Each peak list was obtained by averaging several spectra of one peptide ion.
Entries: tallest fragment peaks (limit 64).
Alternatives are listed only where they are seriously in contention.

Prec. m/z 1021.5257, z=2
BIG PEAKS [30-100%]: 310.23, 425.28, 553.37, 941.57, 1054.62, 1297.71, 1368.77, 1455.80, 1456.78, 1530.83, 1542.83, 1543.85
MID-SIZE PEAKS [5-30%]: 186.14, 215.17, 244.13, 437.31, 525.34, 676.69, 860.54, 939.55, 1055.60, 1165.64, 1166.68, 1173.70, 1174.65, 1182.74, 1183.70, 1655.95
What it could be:
1. LATTLSSADQLQLFQDYK	0.99
PTMs: none
Elemental formula: C91H144N22O31
Monoisotopic mass: 2041.0368 Da
Cleavages seen: 11 of 17
Assigned peaks:
mz,ion
310.23,y2
425.28,y3
553.37,y4
941.57,y7
1054.62,y8
1182.74,y9
1297.71,y10
1368.77,y11
1455.80,y12
1542.83,y13
1655.95,y14
860.54,b9
1165.64,y9-NH3
1055.60,y8 iso1
1166.68,y9-NH3 iso1
1183.70,y9 iso1
1456.78,y12 iso1
1543.85,y13 iso1

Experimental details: The material is from Zea mays. Fragmentation = HCD. Expect fragment mass errors of up to 0.5 m/z.